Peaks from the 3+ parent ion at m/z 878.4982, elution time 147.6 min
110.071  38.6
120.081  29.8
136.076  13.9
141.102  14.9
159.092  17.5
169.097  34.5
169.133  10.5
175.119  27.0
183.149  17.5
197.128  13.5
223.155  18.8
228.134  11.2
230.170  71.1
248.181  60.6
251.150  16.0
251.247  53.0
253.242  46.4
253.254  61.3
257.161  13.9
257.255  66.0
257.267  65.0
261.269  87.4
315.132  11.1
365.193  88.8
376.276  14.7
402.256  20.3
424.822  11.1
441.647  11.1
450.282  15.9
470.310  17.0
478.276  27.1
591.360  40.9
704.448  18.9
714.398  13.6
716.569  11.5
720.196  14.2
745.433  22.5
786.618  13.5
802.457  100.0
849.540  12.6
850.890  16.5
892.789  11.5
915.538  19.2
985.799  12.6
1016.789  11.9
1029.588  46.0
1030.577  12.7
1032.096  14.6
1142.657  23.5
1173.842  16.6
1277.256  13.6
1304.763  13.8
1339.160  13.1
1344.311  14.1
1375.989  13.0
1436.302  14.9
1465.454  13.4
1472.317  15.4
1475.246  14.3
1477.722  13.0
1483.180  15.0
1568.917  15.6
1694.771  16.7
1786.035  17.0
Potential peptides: {"INHIILSTSTVGSPAINIGGFAPVVR": "90%"}
Mods: none
Monoisotopic mass: 2632.4701 Da
Intensity explained: 33%
Bonds covered: 12 of 25
Protein match: Carnitine O-palmitoyltransferase 2 (MGAL_10B052332, A0A8B6EIF1)
Location: 593-618
Precursor neutral mass: 2632.473 Da
Labelled peaks:
110.071  Imm-H
120.081  Imm-F
175.119  y1
228.134  b2
257.161  y2-NH3
365.193  b3
450.282  a4
470.310  y4
478.276  b4
591.360  b5
704.448  b6
745.433  y7
802.457  y8
915.538  y9
1029.588  y10
1142.657  y11

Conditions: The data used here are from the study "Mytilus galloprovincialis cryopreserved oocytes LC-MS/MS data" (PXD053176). The origin of the sample is Mytilus galloprovincialis. Sample conditions: material: oocytes; multiplexed conditions: seawater control, DMSO 1.5 M, ethylene glycol 1.5 M, each cryoprotectant with flash freezing or monitored slow freezing; fraction: 8. Proteolytic enzyme: trypsin. Recorded on LTQ Orbitrap Elite.